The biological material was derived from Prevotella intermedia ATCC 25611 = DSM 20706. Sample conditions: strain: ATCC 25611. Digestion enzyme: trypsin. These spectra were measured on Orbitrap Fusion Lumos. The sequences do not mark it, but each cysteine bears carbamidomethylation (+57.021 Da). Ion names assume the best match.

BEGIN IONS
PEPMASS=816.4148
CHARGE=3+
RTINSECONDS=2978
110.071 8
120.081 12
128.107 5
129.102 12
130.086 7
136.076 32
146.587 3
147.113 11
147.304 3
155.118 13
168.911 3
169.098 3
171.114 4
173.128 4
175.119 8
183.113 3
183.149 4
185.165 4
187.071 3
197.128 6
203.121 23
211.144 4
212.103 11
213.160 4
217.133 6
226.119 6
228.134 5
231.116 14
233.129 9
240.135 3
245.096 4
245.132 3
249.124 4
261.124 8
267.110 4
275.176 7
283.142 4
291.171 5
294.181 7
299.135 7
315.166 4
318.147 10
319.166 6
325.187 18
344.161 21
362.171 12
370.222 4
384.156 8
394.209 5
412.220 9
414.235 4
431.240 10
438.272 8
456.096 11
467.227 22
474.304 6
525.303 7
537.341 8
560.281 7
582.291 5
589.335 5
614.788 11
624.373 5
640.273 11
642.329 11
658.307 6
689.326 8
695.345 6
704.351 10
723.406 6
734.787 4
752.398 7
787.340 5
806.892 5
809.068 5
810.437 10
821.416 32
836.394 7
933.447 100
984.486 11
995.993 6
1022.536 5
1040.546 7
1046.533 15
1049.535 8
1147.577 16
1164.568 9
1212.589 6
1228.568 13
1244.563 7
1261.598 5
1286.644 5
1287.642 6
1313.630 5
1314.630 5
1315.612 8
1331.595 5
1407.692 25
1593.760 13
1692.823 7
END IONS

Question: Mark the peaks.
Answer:
y1 +K: 147.113
y2 +F: 294.181
y3 +H: 431.240
y4 +E: 560.281
y5 +E: 689.326
y6 +F: 836.394
y7 +P: 933.447
y7^2+: 467.227
y8 +L: 1046.533
y9 +T: 1147.577
y11 +PY: 1407.692
y11^2+: 704.351
y13 +GE: 1593.760
y14 +V: 1692.823
b2 +VM: 231.116
b3 +S: 318.147
b6 +PNI: 642.329
b10: 1040.546
y1-H2O: 129.102
y1-NH3: 130.086
y11-H2O^2+: 695.345
b10-H2O: 1022.536
a2: 203.121
internal-LP-CO: 183.149
internal-LV-CO: 185.165
internal-GE: 187.071
internal-LP: 211.144
internal-PN: 212.103
internal-LV: 213.160
internal-NI: 228.134
internal-PY-CO: 233.129
internal-PY: 261.124
internal-EH: 267.110
internal-SPN: 299.135
internal-PNI: 325.187
internal-PYT-H2O: 344.161
internal-PYT: 362.171
internal-SPNI: 412.220
internal-PNIL: 438.272
internal-PNILV: 537.341
internal-PFEEH: 640.273
internal-PFEEHF: 787.340
immonium H: 110.071
immonium F: 120.081
immonium Y: 136.076

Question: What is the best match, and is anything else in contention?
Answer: VMSPNILVGEPYTLPFEEHFK [99%]

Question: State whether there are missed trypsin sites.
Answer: Missed cleavages: none.

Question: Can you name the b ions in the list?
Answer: b2, b3, b6 and b10.